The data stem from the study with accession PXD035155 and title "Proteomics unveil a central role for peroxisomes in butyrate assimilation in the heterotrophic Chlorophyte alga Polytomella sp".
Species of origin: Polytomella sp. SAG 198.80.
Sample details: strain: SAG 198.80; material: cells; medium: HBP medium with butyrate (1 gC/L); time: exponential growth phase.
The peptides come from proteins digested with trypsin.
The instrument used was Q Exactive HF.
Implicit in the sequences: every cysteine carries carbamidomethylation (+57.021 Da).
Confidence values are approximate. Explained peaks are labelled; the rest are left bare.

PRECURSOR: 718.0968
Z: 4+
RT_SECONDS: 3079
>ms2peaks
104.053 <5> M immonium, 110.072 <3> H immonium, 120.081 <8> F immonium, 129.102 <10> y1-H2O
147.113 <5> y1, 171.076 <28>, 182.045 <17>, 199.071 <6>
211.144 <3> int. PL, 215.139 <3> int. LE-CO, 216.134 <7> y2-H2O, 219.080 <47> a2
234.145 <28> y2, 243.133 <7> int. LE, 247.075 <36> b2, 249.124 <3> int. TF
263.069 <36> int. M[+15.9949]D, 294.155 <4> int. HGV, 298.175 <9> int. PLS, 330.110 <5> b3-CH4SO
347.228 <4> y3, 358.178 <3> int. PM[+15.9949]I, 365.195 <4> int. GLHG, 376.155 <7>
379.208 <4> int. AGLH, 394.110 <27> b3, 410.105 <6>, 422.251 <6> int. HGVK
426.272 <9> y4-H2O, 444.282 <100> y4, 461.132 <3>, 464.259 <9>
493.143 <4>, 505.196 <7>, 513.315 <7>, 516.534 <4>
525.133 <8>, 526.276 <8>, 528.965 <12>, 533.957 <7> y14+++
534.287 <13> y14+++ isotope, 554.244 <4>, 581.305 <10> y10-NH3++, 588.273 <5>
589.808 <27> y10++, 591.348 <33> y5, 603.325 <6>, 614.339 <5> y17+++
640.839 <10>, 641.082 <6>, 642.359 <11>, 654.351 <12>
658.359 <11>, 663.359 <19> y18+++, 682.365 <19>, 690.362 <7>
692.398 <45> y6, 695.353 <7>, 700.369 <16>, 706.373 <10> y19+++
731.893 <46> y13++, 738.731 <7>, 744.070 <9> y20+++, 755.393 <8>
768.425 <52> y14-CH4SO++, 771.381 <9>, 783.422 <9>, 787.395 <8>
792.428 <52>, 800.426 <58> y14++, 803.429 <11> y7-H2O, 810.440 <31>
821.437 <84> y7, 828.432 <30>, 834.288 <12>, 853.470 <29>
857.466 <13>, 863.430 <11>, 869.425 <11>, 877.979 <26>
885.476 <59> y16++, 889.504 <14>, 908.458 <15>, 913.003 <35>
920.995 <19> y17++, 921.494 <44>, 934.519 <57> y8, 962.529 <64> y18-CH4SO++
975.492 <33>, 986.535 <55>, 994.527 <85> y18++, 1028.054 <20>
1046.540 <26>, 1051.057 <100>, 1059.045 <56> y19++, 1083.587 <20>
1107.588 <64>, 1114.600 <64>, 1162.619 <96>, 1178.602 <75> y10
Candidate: DMM[+15.9949]DMLEFAGLHGVKPM[+15.9949]IETFPLSK
Chance of being right: 40%
Next best: DM[+15.9949]MDMLEFAGLHGVKPM[+15.9949]IETFPLSK 30%; DMMDM[+15.9949]LEFAGLHGVKPM[+15.9949]IETFPLSK 30%
Too few site-determining ions to place the modification firmly.
Source protein: Enoyl reductase (ER) domain-containing protein (PPAR00522_LOCUS15430, A0A7S0VAU5); Position in protein: 375-399; Observed mass: 2868.358 Da